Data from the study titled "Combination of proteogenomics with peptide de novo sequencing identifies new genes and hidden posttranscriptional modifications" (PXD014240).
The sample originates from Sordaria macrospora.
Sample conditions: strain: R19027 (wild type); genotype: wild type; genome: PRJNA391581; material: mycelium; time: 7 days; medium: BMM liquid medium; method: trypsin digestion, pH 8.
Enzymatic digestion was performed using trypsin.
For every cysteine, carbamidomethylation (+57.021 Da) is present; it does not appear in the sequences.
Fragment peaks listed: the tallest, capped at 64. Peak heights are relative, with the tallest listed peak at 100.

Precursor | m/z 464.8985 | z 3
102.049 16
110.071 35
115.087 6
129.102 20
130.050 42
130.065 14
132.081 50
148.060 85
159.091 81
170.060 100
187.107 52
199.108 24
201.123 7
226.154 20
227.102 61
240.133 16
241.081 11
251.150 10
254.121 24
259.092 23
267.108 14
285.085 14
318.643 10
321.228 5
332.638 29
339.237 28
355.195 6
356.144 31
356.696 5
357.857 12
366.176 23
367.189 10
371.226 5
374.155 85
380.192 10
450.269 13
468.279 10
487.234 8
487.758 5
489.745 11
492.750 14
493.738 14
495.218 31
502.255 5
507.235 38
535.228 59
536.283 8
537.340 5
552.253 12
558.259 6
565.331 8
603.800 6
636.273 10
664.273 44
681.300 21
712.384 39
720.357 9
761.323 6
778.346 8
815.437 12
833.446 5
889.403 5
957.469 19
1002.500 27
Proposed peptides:
1) WDLHEPKIPEE - 0.99
PTMs: none
Formula: C64H93N15O20
Calculated mass: 1391.6721 Da
Error: +1.1 ppm
Intensity explained: 44%
Bond coverage: 8 of 10
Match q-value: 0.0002
Protein match: Glutaminase A (SMACR_02525, A0A8S8ZQD4)
Neutral mass: 1391.674 Da
Specificity: one end was not made by the enzyme
Annotated peaks: 110.071 is H immonium; 130.050 is y1-H2O; 148.060 is y1; 159.091 is W immonium; 259.092 is y2-H2O; 339.237 is internal PKI; 355.195 is internal EPK; 356.144 is y3-H2O; 356.696 is y6++; 366.176 is internal DLH; 374.155 is y3; 380.192 is internal LHE; 468.279 is internal EPKI; 487.234 is y4; 489.745 is y8++; 495.218 is internal DLHE; 552.253 is b4; 565.331 is internal PKIPE; 603.800 is y10++; 681.300 is b5; 712.384 is y6; 778.346 is b6; 889.403 is b7-NH3; 1002.500 is b8-NH3